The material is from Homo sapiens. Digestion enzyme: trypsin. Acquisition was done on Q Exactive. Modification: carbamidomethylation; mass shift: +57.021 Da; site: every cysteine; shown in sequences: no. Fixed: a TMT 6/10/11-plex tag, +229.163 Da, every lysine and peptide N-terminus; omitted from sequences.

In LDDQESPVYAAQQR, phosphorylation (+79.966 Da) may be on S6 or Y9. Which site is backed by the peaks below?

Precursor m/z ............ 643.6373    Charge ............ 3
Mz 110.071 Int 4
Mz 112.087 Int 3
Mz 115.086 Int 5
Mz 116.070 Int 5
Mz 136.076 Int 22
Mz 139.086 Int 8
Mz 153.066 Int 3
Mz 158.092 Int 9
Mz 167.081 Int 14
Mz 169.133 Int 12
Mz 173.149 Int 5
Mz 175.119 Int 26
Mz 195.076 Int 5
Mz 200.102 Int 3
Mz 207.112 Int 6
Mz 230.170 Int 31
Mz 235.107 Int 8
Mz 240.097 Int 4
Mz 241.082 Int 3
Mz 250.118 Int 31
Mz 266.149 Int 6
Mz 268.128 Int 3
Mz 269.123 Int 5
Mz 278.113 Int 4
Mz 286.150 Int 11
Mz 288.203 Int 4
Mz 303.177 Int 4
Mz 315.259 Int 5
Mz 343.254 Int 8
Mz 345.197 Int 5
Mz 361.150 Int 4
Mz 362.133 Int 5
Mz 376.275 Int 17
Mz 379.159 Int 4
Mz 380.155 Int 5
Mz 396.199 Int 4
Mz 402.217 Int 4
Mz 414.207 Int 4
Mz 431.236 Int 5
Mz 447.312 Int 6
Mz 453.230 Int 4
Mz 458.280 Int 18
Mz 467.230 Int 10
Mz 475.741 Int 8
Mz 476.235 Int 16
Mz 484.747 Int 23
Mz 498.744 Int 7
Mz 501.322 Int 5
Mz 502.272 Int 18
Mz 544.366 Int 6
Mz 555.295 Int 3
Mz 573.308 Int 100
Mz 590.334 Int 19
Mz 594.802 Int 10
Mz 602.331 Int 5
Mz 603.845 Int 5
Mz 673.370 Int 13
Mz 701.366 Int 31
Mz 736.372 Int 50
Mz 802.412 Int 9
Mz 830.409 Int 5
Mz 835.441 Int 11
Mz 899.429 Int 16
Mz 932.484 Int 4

The site that agrees with y6 at 736.372 and y7 at 835.441 is S6 and not Y9. The modification is on S6: LDDQES[+79.9663]PVYAAQQR.

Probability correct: 99%
Fragment matches:
y1 175.119
y2 303.177
y3 431.236
y4 502.272
y6 736.372
y7 835.441
b1 343.254
b2 458.280
b3 573.308
b4 701.366
b5 830.409
y1-NH3 158.092
y2-NH3 286.150
y3-NH3 414.207
b3-H2O 555.295
b6-H3PO4 899.429
a1 315.259
a4 673.370
a5 802.412
int(AQ) 200.102
int(YA-CO) 207.112
int(YA) 235.107
immonium R-NH3 112.087
immonium Y 136.076
tag ion 230.170